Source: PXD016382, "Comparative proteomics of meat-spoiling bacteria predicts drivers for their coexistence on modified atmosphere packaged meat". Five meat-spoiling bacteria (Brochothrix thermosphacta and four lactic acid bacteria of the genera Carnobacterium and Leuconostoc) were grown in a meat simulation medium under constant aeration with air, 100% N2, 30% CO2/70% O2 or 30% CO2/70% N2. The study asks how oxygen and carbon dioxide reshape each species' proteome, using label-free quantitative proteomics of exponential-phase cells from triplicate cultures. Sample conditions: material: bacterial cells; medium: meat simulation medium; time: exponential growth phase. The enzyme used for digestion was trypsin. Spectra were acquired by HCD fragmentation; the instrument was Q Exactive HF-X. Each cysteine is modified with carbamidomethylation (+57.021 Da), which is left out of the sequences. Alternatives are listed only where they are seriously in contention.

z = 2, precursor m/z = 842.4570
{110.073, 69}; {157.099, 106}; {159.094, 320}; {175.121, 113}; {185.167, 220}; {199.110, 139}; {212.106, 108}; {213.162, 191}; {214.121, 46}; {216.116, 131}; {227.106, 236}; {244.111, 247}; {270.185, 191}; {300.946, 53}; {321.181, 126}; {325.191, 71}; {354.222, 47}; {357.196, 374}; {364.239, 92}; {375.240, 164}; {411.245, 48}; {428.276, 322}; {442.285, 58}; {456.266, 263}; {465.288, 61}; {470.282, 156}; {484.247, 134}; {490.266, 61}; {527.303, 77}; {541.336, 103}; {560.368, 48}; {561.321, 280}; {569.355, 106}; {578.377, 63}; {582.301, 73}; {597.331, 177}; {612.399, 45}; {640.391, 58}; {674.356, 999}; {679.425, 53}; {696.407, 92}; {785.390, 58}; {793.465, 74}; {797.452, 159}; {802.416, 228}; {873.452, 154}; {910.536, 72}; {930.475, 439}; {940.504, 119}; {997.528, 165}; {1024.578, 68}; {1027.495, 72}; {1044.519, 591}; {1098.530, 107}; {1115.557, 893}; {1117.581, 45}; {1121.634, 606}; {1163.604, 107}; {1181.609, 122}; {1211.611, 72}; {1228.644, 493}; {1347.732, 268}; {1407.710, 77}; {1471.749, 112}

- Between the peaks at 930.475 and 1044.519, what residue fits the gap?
  The match is asparagine (N): gap 114.044, residue mass 114.043.

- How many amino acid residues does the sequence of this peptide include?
  Number of residues: 16.

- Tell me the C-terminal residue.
  Arginine [R].

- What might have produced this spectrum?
  VLGWLANGAQPSDTVR (99%)

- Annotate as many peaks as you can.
  y1 +R (175.121) | y3 +TV (375.240) | y4 +D (490.266) | y6 +PS (674.356) | y7 +Q (802.416) | y8 +A (873.452) | y9 +G (930.475) | y10 +N (1044.519) | y11 +A (1115.557) | y12 +L (1228.644) | y14 +GW (1471.749) | b2 +VL (213.162) | b3 +G (270.185) | b4 +W (456.266) | b5 +L (569.355) | b6 +A (640.391) | y7-NH3 (785.390) | y10-NH3 (1027.495) | y11-NH3 (1098.530) | y12-NH3 (1211.611) | a2 (185.167) | a6 (612.399) | int(GW-CO) (216.116) | int(GW) (244.111) | int(LGW) (357.196) | int(LGWL) (470.282) | immonium W (159.094)
Probable second peptide in the scan: ILHTLTNM[+15.9949]GPSPEPNLTVLYSSK, 3+, precursor 843.45. Ions: y3 (321.181) | b3 (364.239) | b4 (465.288) | y4 (484.247) | b5 (578.377) | y5 (597.331) | b6 (679.425) | b7 (793.465) | y7 (797.452) | y8 (910.536) | b8 (940.504) | b9 (997.528) | y9 (1024.578) | y10 (1121.634) | b11 (1181.609) | y12 (1347.732) | b13 (1407.710)